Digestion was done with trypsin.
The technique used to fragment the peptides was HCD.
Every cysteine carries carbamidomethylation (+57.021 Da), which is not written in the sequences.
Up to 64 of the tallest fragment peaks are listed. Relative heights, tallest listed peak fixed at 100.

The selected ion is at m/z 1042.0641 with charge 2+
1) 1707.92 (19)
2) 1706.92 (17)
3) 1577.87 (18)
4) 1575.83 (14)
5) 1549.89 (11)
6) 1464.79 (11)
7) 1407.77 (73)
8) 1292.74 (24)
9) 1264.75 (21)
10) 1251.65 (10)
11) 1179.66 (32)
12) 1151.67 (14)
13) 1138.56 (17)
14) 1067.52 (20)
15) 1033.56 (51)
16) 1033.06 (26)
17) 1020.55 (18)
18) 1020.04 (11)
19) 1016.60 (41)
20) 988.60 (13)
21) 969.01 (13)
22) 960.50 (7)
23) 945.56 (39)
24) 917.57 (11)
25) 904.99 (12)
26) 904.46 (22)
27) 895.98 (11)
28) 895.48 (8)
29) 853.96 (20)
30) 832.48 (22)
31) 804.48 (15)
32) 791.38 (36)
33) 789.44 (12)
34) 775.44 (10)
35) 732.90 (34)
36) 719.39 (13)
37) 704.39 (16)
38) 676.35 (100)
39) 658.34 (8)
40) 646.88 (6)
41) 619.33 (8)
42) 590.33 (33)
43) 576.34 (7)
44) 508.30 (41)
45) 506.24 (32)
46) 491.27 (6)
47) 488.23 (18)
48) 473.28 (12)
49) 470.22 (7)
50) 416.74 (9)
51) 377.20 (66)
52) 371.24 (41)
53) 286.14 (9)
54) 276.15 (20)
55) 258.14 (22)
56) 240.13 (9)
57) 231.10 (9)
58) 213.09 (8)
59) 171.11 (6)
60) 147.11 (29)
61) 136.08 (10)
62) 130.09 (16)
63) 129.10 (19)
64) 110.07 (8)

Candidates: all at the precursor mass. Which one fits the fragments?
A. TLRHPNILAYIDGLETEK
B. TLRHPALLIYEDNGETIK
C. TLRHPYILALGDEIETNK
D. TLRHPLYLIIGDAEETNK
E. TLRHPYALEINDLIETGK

Candidate A: TLRHPNILAYIDGLETEK. Ion matches (b and y): 31 for A, 5 for B, 5 for C, 5 for D and 5 for E.

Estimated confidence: firm
Ions assigned: 147.11 = y1 +K, 276.15 = y2 +E, 377.20 = y3 +T, 506.24 = y4 +E, 619.33 = y5 +L, 676.35 = y6 +G, 791.38 = y7 +D, 904.46 = y8 +I, 1067.52 = y9 +Y, 1138.56 = y10 +A, 1251.65 = y11 +L, 1575.83 = y14 +PNI, 371.24 = b3 +TLR, 508.30 = b4 +H, 719.39 = b6 +PN, 832.48 = b7 +I, 945.56 = b8 +L, 1016.60 = b9 +A, 1179.66 = b10 +Y, 590.33 = b10^2, 1292.74 = b11 +I, 646.88 = b11^2, 1407.77 = b12 +D, 704.39 = b12^2, 1464.79 = b13 +G, 732.90 = b13^2, 1577.87 = b14 +L, 789.44 = b14^2, 1706.92 = b15 +E, 853.96 = b15^2, 969.01 = b17^2 +TE, 129.10 = y1-H2O, 130.09 = y1-NH3, 258.14 = y2-H2O, 488.23 = y4-H2O, 658.34 = y6-H2O, 491.27 = b4-NH3, 895.48 = b16-H2O^2, 895.98 = b16-NH3^2, 960.50 = b17-NH3^2, 804.48 = a7, 917.57 = a8, 988.60 = a9, 1151.67 = a10, 1264.75 = a11, 1549.89 = a14, 1033.06 = parent-H2O^2, 1033.56 = parent-NH3^2, 171.11 = internal-GL, 213.09 = internal-ET-H2O, 231.10 = internal-ET, 286.14 = internal-IDG, 110.07 = immonium H, 136.08 = immonium Y, 1707.92 = b15 13C